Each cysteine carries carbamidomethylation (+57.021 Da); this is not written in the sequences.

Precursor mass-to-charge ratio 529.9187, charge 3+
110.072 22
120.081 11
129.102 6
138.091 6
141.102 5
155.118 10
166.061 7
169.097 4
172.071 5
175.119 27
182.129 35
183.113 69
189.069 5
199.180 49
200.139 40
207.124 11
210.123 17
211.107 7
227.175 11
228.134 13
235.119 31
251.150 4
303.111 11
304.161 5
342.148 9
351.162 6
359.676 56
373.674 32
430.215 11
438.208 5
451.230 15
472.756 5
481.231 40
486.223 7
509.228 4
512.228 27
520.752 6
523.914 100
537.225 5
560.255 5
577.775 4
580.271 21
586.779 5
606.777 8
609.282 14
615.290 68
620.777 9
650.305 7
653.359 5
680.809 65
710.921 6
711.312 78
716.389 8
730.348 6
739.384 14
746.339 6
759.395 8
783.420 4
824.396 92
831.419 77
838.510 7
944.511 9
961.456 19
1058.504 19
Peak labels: 175.119 (y1 +R); 304.161 (y2 +E); 451.230 (y3 +F); 580.271 (y4 +E); 711.312 (y5 +M); 824.396 (y6 +L); 961.456 (y7 +H); 481.231 (y7^2+); 1058.504 (y8 +P); 586.779 (y9^2+ +N); 615.290 (y10^2+ +G); 680.809 (y11^2+ +M); 730.348 (y12^2+ +V); 228.134 (b2 +QV); 520.752 (y8-H2O^2+); 577.775 (y9-H2O^2+); 606.777 (y10-NH3^2+); 210.123 (b2-H2O); 211.107 (b2-NH3); 342.148 (b3-NH3); 512.228 (b5-H2O); 609.282 (b6-H2O); 746.339 (b7-H2O); 373.674 (b7-H2O^2+); 430.215 (b8-H2O^2+); 560.255 (b10-H2O^2+); 200.139 (a2); 523.914 (p-H2O^3+); 172.071 (internal GN); 189.069 (internal MG); 207.124 (internal PH-CO); 235.119 (internal PH); 251.150 (internal HL); 303.111 (internal MGN); 110.072 (immonium H); 120.081 (immonium F)
Leading candidate: QVMGNPHLMEFER
Probability correct: 0.99
PTMs: none | Formula: C68H106N20O20S2 | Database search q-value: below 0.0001 | Observed mass: 1586.734 Da | Residues whose order the peaks leave open: none

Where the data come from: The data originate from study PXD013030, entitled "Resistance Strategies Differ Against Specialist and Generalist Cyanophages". Experimental condition: organism: Synechococcus; treatment: uninfected. The digest was prepared with trypsin. These are HCD spectra acquired on Q Exactive.